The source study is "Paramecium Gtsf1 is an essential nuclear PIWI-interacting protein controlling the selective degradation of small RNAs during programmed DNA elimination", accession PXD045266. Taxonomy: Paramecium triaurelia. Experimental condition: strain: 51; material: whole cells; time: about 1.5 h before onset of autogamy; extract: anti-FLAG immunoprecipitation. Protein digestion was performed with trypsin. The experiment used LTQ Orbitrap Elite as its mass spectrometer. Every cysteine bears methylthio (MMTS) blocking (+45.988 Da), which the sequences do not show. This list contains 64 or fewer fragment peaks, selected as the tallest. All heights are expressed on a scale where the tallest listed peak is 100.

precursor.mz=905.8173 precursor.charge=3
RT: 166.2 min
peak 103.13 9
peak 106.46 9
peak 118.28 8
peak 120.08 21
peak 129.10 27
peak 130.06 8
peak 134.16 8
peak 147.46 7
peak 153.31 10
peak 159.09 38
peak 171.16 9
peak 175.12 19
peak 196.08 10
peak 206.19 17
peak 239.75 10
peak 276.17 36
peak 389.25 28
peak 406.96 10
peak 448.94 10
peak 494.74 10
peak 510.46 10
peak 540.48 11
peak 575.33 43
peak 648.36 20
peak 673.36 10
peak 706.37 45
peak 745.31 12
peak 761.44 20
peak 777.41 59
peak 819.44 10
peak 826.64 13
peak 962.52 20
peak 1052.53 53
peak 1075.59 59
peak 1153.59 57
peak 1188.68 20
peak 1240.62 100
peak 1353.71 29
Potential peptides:
1. KFSVWIGGSILSSLSTFQAMWITR (0.99)
Mods: none
Calculated monoisotopic mass: 2714.4254 Da
Explained intensity: 76%
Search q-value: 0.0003
Observed mass: 2714.430 Da
Order taken from the database: K1-F2, S3-W5, G7-S9, F17-Q18, I22-T23
Fragment assignments:
- 120.08: imm(F)
- 159.09: imm(W)
- 175.12: y1
- 276.17: b2
- 389.25: y3
- 575.33: y4
- 648.36: b5
- 673.36: b13-NH3^2
- 706.37: y5
- 761.44: b6
- 777.41: y6
- 962.52: b9
- 1052.53: y8
- 1075.59: b10
- 1153.59: y9
- 1188.68: b11
- 1240.62: y10
- 1353.71: y11